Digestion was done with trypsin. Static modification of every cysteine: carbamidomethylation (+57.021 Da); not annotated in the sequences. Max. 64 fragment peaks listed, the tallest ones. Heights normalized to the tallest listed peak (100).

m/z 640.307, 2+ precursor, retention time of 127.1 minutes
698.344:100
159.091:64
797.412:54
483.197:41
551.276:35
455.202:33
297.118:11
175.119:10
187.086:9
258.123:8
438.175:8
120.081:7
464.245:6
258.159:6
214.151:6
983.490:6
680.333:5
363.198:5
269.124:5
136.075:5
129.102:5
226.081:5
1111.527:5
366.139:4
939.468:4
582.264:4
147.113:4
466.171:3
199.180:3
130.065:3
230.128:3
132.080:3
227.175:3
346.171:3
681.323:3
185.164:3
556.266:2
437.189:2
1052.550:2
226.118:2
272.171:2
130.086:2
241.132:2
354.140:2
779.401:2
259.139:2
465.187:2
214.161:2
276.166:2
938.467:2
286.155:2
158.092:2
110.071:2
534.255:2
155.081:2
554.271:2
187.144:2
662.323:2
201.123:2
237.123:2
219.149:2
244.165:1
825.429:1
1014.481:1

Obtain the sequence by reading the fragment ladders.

At charge 2+, a precursor m/z of 640.307 gives a neutral mass of 1278.599 Da.

y series from the C-terminal end, starting value H2O + H+ (19.018):
y1 175.119: +156.101 = R
y2 276.166: +101.047 = T
y3 363.198: +87.032 = S
y4 464.245: +101.047 = T
y5 551.276: +87.031 = S
y6 698.344: +147.068 = F
y7 797.412: +99.068 = V
y8 983.490: +186.078 = W
From the last y ion to the whole peptide (MH+): 296.12 = a stretch that the mass alone does not identify

b series, N-terminal residue first, counted from a proton (1.007):
b 226.081: +225.074 = a stretch that the mass alone does not identify
b 297.118: +71.037 = A
b 483.197: +186.079 = W
b 582.264: +99.067 = V

Partial sequence: <225.074>AWVFSTSTR.

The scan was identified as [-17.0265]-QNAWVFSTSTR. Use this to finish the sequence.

225.074 Da is [-17.0265]-QN, whose residues add up to 225.075.
Total: 1278.599 Da calculated, 1278.599 Da from the precursor.

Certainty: confident, 99%
Fragment ions: 698.344 y6, 159.091 immonium W, 797.412 y7, 483.197 b4, 551.276 y5, 455.202 a4, 297.118 b3, 175.119 y1, 258.123 internal AW, 120.081 immonium F, 464.245 y4, 258.159 internal WV-CO, 983.490 y8, 680.333 y6-H2O, 363.198 y3, 269.124 a3, 226.081 b2, 582.264 b5, 466.171 b4-NH3, 230.128 internal AW-CO, 346.171 y3-NH3, 681.323 y6-NH3, 779.401 y7-H2O, 259.139 y2-NH3, 465.187 b4-H2O, 276.166 y2, 286.155 internal WV, 158.092 y1-NH3, 534.255 y5-NH3, 554.271 a5